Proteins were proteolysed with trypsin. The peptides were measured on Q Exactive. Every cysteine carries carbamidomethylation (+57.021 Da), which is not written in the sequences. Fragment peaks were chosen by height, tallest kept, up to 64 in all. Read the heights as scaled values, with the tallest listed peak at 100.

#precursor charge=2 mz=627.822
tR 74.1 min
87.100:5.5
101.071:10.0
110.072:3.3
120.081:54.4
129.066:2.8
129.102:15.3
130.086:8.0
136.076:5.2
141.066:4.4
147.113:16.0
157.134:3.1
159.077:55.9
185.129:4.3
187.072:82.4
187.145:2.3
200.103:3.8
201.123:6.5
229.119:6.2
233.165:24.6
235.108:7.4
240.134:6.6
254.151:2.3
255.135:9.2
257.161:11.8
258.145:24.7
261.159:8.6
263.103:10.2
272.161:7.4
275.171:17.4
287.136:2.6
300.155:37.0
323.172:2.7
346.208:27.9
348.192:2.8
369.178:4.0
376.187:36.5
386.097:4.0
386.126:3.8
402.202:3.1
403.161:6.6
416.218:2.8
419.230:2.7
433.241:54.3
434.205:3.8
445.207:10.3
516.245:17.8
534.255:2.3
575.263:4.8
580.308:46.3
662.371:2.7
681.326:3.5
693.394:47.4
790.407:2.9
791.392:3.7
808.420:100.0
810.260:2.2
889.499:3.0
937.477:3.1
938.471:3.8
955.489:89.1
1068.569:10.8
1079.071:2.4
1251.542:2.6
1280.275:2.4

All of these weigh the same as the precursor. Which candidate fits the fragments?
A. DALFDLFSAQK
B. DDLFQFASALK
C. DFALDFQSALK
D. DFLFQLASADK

A = DALFDLFSAQK. Looking at matched b and y ions, we get 11 for A, 1 for B, 4 for C and 3 for D.

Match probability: 99%
Peak labels: 147.113 y1; 275.171 y2; 346.208 y3; 433.241 y4; 580.308 y5; 693.394 y6; 808.420 y7; 955.489 y8; 1068.569 y9; 187.072 b2; 300.155 b3; 129.102 y1-H2O; 130.086 y1-NH3; 257.161 y2-H2O; 258.145 y2-NH3; 416.218 y4-NH3; 790.407 y7-H2O; 791.392 y7-NH3; 937.477 y8-H2O; 159.077 a2; 272.161 a3; 157.134 int(AL-CO); 185.129 int(AL); 200.103 int(AQ); 201.123 int(DL-CO); 229.119 int(DL); 233.165 int(LF-CO); 235.108 int(FS); 261.159 int(LF); 263.103 int(FD); 287.136 int(SAQ); 348.192 int(LFS); 376.187 int(LFD); 419.230 int(LFSA); 434.205 int(FSAQ); 101.071 imm Q; 120.081 imm F